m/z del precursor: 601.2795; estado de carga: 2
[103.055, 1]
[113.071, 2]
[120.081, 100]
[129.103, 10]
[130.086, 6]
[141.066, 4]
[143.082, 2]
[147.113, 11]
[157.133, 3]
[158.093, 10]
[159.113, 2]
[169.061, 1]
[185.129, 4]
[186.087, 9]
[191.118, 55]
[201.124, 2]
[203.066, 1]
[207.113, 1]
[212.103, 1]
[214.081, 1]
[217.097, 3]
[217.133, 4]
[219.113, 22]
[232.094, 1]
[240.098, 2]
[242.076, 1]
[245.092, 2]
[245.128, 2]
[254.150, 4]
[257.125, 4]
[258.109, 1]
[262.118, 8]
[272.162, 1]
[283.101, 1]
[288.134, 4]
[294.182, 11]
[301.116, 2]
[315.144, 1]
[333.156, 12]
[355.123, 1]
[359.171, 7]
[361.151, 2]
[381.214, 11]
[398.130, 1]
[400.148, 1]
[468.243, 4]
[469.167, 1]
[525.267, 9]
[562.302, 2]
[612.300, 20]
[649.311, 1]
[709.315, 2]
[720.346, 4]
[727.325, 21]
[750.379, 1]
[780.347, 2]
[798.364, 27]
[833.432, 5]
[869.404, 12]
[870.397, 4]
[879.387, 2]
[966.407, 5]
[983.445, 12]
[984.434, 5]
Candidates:
1. AFNAADSGSSFK [almost certain]
Mods: none
Elemental formula: C52H76N14O19
Monoisotopic mass: 1200.5411 Da
Backbone bonds with an ion: 10 of 11
Residues the ladder does not order: A1-F2
Assigned peaks: 147.113 y1, 294.182 y2, 381.214 y3, 468.243 y4, 525.267 y5, 612.300 y6, 727.325 y7, 798.364 y8, 869.404 y9, 983.445 y10, 219.113 b2, 333.156 b3, 129.103 y1-H2O, 130.086 y1-NH3, 709.315 y7-H2O, 780.347 y8-H2O, 315.144 b3-H2O, 191.118 a2, 143.082 int AA, 158.093 int NA-CO, 186.087 int NA, 203.066 int DS, 214.081 int SGS-H2O, 232.094 int SGS, 257.125 int NAA, 258.109 int AAD, 262.118 int FN, 120.081 immonium F

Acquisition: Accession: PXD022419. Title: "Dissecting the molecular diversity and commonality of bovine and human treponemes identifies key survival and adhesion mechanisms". Conditions of this sample: organism: Treponema pedis; material: cell pellet. Digestion was done with trypsin. Which instrument? Q Exactive.